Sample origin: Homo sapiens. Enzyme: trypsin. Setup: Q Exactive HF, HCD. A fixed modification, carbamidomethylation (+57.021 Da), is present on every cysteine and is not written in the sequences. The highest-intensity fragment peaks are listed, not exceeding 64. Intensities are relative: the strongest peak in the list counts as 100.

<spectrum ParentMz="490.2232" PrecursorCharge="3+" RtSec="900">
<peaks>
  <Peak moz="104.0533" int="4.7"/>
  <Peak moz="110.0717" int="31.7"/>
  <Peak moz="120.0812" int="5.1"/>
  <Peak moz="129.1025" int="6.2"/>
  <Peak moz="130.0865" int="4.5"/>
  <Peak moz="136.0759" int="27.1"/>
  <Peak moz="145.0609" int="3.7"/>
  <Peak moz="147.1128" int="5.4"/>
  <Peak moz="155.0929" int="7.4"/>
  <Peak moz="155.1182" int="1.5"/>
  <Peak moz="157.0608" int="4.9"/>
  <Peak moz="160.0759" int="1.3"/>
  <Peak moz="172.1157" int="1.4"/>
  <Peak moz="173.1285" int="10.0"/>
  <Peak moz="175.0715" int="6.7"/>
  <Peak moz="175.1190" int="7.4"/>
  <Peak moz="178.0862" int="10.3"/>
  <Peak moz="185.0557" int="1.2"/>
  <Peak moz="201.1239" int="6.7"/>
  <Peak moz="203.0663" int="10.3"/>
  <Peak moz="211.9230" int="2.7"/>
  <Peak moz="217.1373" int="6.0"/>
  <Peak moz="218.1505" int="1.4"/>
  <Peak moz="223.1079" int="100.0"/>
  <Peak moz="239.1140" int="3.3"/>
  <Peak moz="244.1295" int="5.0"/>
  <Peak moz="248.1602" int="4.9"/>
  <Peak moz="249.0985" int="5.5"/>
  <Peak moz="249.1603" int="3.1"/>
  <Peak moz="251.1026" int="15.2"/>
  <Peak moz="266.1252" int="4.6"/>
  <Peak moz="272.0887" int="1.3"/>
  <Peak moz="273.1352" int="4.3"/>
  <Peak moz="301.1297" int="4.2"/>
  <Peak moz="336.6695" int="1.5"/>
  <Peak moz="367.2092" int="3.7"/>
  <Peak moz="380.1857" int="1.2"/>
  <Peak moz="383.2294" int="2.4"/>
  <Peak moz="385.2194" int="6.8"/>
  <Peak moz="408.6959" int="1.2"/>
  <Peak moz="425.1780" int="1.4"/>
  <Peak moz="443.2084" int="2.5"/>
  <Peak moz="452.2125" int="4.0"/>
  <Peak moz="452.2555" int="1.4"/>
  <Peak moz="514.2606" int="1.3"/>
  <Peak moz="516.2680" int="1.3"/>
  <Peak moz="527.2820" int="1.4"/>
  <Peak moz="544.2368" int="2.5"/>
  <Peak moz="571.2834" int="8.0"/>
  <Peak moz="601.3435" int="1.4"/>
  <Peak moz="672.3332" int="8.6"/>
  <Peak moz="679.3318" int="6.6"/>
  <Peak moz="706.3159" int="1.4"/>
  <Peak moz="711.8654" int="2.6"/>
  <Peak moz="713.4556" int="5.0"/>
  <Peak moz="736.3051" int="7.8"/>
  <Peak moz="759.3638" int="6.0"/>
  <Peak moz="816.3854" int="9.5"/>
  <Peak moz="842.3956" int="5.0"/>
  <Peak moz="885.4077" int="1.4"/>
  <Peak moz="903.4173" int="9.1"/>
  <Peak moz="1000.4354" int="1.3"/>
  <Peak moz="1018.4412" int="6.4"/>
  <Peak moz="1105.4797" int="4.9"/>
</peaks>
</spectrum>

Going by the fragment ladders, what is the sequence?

Since the precursor at m/z 490.2232 has charge 3+, its neutral mass is 1467.648 Da.

The y series is read from the C-terminus and starts from water plus a proton (19.018):
y1 147.1128: +128.0950 = K
y2 248.1602: +101.0474 = T
y3 385.2194: +137.0592 = H
y4 514.2606: +129.0412 = E
y5 571.2834: +57.0228 = G
y6 672.3332: +101.0498 = T
y7 759.3638: +87.0306 = S
y8 816.3854: +57.0216 = G
y9 903.4173: +87.0319 = S
y10 1018.4412: +115.0239 = D
y11 1105.4797: +87.0385 = S
From: last y ion; to: whole peptide (MH+); difference: 363.18 = a gap, not read here

Sequence with mass gaps: {363.18}SDSGSTGEHTK.

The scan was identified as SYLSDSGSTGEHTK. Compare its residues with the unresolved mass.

363.18 Da is SYL, whose residues add up to 363.179.
The whole peptide comes to 1467.648 Da, against 1467.648 measured.

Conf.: secure
Labelled peaks: immonium H 110.0717, y1-H2O 129.1025, y1-NH3 130.0865, immonium Y 136.0759, int. SG 145.0609, y1 147.1128, int. LS-CO 173.1285, int. SD-CO 175.0715, int. SD-H2O 185.0557, int. LS 201.1239, int. SD 203.0663, a2 223.1079, int. HT 239.1140, y2 248.1602, b2 251.1026, y6^2 336.6695, y3-H2O 367.2092, y7^2 380.1857, y3 385.2194, y8^2 408.6959, int. TGEH 425.1780, y9-H2O^2 443.2084, y9^2 452.2125, y4 514.2606, y11-H2O^2 544.2368, y5 571.2834, y6 672.3332, y7 759.3638, y8 816.3854, y9-H2O 885.4077, y9 903.4173, y10-H2O 1000.4354, y10 1018.4412, y11 1105.4797